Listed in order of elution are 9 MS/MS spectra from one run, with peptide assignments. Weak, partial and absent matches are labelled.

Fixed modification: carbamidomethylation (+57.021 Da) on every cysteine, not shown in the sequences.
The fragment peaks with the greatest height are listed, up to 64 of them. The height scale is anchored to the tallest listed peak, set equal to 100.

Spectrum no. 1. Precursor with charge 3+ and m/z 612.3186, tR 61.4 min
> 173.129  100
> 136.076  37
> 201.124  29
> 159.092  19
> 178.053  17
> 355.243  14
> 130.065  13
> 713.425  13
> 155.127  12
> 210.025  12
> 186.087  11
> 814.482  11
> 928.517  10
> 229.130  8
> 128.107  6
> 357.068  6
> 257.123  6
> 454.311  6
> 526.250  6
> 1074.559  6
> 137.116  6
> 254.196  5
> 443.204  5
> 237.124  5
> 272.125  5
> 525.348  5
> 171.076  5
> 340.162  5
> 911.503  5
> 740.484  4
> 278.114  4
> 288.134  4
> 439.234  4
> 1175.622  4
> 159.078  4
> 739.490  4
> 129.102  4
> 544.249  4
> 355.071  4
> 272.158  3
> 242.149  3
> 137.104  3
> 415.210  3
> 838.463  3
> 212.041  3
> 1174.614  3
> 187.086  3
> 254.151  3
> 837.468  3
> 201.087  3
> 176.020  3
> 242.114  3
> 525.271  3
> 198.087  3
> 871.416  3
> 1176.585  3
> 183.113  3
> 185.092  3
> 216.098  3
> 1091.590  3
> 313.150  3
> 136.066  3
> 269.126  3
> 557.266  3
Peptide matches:
- TVAGGAWTYNTTSAVTVK[+8.0142]	99%
Elemental formula: C75[13C]6H127N19[15N]2O27; Explained intensity: 67%; Observed mass: 1833.934 Da; Stretches of unproven order: T1-V2, G4-T8, T12-S13
Peak assignments:
136.076,imm(Y)
137.116,y1-H2O
155.127,y1
159.078,int. SA
159.092,imm(W)
173.129,a2
183.113,b2-H2O
186.087,int. AGG
198.087,int. NT-H2O
201.124,b2
216.098,int. NT
254.151,b3-H2O
254.196,y2
257.123,int. AGGA
272.158,b3
278.114,int. YN
288.134,int. WT
355.243,y3
439.234,b6-H2O
454.311,y4
525.348,y5
713.425,y7
814.482,y8
911.503,y9-NH3
928.517,y9
1074.559,y10-NH3
1091.590,y10
1174.614,y11-H2O
1175.622,y11-NH3

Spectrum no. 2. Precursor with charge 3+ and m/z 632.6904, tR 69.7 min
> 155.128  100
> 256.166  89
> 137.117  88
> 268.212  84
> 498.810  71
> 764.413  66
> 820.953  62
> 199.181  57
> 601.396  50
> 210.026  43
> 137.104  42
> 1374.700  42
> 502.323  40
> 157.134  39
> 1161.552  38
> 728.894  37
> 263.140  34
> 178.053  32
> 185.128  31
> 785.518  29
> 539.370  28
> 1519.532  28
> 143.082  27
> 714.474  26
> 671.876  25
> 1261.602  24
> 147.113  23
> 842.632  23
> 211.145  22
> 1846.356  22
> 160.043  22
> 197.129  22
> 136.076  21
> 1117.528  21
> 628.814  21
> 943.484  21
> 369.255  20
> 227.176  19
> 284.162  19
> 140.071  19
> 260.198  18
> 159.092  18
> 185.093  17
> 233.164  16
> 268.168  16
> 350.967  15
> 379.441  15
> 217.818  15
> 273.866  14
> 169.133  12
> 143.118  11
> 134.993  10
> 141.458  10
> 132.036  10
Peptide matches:
- AAIIADSSTFR[+10.0083]VDTAVIK[+8.0142]	90%
Elemental formula: C71[13C]12H140N16[15N]6O27; Explained intensity: 35%; Observed mass: 1895.049 Da; Stretches of unproven order: D6-D13, T14-V16
Peak assignments:
137.117,y1-H2O
143.082,b2
155.128,y1
256.166,b3
268.212,y2
369.255,b4
539.370,y5
728.894,y13(2+)
764.413,y14(2+)
820.953,y15(2+)

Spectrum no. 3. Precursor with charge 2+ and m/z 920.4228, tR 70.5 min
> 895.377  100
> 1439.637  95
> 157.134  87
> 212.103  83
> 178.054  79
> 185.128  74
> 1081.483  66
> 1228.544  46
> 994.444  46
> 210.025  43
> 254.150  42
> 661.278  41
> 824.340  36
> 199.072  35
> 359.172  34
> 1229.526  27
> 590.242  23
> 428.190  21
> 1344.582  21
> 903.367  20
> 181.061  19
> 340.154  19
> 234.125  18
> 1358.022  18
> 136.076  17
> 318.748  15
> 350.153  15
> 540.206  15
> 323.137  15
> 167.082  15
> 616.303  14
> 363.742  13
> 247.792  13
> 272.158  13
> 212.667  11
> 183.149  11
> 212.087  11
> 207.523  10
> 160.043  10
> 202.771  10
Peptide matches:
- AISEPNFSVAYANMCR[+10.0083]	99%
Elemental formula: C72[13C]6H120N18[15N]4O25S2; Explained intensity: 62%; Observed mass: 1838.831 Da; Stretches of unproven order: A1-I2, P5-N6, N13-R16
Peak assignments:
136.076,imm(Y)
157.134,a2
185.128,b2
212.103,int. PN
254.150,b3-H2O
272.158,b3
359.172,int. PNF
590.242,y4
661.278,y5
824.340,y6
895.377,y7
994.444,y8
1081.483,y9
1228.544,y10
1439.637,y12

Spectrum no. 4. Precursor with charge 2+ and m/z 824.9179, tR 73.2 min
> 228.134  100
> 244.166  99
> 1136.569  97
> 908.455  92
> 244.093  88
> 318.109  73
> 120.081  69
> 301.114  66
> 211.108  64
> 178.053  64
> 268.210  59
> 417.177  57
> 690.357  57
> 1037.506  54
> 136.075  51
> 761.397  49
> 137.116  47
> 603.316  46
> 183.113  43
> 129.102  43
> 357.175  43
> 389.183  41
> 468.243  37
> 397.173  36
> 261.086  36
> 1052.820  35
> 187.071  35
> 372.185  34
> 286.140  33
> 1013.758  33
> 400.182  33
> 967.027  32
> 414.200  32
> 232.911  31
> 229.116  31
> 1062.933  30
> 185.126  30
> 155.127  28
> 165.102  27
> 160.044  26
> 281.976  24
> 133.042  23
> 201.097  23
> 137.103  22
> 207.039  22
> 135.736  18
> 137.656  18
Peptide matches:
- LNEGVVEFASYGDLK[+8.0142]	99%
Elemental formula: C68[13C]6H113N15[15N]2O25; Explained intensity: 57%; Observed mass: 1647.821 Da; Stretches of unproven order: L1-N2, Y11-D13
Peak assignments:
120.081,imm(F)
136.075,imm(Y)
137.116,y1-H2O
155.127,y1
187.071,int. EG
211.108,b2-NH3
228.134,b2
229.116,int. VE
244.093,int. NE
268.210,y2
286.140,int. EGV
301.114,int. NEG
357.175,b3
397.173,b4-NH3
400.182,int. NEGV
414.200,b4
603.316,y5
690.357,y6
761.397,y7
908.455,y8
1037.506,y9
1136.569,y10

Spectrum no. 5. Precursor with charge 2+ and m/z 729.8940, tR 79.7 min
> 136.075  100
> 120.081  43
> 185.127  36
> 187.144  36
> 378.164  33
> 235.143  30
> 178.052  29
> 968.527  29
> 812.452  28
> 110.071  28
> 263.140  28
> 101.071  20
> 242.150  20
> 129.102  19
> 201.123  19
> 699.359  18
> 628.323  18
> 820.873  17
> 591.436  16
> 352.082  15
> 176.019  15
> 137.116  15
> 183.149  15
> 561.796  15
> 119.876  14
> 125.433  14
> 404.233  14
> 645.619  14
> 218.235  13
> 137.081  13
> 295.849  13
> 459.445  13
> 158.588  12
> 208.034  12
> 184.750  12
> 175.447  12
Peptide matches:
- YVDIGVLASDLQR[+10.0083]	99%
Elemental formula: C58[13C]6H105N13[15N]4O21; Explained intensity: 47%; Observed mass: 1457.773 Da; Stretches of unproven order: Y1-V2, G5-V6, S9-Q12
Peak assignments:
101.071,imm(Q)
136.075,imm(Y)
137.081,imm(Y) M+1
185.127,y1
235.143,a2
242.150,int. LQ
263.140,b2
378.164,b3
628.323,y5
699.359,y6
812.452,y7
968.527,y9

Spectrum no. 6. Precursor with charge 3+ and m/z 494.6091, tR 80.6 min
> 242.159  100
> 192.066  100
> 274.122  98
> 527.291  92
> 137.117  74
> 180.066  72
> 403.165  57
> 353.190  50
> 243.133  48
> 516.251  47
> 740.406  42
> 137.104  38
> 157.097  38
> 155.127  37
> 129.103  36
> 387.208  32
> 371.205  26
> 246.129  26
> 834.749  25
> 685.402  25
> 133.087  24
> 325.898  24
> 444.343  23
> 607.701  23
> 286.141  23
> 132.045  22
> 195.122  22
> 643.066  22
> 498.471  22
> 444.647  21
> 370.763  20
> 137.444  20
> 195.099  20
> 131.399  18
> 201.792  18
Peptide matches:
- LCLELLNVGVESK[+8.0142]	99%
Elemental formula: C58[13C]6H112N14[15N]2O21S; Explained intensity: 51%; Observed mass: 1480.805 Da; Stretches of unproven order: L1-C2, N7-V8, G9-V10
Peak assignments:
137.117,y1-H2O
155.127,y1
242.159,y2
246.129,a2
274.122,b2
286.141,int. GVE
353.190,y3-H2O
371.205,y3
387.208,b3
403.165,int. CLE
516.251,b4
527.291,y5
740.406,y7

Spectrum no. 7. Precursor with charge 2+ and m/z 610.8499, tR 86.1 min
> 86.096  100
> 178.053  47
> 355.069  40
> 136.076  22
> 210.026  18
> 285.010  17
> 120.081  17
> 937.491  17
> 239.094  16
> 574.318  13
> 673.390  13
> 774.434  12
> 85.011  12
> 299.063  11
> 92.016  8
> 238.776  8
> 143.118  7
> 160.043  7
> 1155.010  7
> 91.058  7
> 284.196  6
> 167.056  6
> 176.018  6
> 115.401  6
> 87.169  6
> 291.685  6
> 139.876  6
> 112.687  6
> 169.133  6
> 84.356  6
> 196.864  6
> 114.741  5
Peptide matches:
- LGIYTVLFER[+10.0083]	80%
- anything else	20%
Observed mass: 1219.685 Da
Peak assignments:
86.096,imm(L/I)
120.081,imm(F)
136.076,imm(Y)
143.118,a2
284.196,b3
574.318,y4
673.390,y5
774.434,y6
937.491,y7

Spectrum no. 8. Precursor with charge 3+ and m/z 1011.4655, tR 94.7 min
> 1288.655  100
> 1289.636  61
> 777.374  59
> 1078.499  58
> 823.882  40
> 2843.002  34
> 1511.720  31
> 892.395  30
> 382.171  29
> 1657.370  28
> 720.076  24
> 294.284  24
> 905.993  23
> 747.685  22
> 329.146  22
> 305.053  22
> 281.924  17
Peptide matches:
- EAQAAMEGLNGQDLMGQPISVDWCFVR[+10.0083]	60%
- anything else	40%
Observed mass: 3031.375 Da
Peak assignments:
329.146,b3
382.171,b4-H2O
777.374,y5
892.395,y6
1078.499,y8
1288.655,y10

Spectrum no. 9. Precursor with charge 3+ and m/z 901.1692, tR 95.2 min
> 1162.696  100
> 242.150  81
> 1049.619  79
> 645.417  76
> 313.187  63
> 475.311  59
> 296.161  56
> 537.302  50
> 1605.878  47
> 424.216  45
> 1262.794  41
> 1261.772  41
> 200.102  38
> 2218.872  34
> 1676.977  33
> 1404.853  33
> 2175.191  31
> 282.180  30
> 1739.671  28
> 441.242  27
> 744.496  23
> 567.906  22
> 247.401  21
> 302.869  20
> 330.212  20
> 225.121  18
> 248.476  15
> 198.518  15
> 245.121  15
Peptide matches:
- QALQLAACGLAGGSAAVLFSAVAVGK[+8.0142]PR[+10.0083]	90%
Elemental formula: C106[13C]12H199N29[15N]6O34S; Explained intensity: 64%; Observed mass: 2700.486 Da; Stretches of unproven order: Q1-A2, L5-A16, F19-V22, A23-V24, G25-K26, P27-R28
Peak assignments:
200.102,b2
242.150,int. LQ
282.180,y2
296.161,b3-NH3
313.187,b3
424.216,b4-NH3
441.242,b4
475.311,y4
537.302,b5-NH3
645.417,y6
1049.619,y10
1162.696,y11
1261.772,y12

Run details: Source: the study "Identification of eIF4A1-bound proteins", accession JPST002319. The sample under study is from Homo sapiens. SILAC labelling (light naive, heavy SBP-eIF4A1); streptavidin pulldown from lysates; pulldowns pooled; LC-MS/MS on Q Exactive. The sample: strain: HEK293; material: cells; extract: streptavidin pulldown; silac mix: light naive cells vs heavy SBP-tagged eIF4A1-expressing cells. enzyme=trypsin. Recorded on Q Exactive.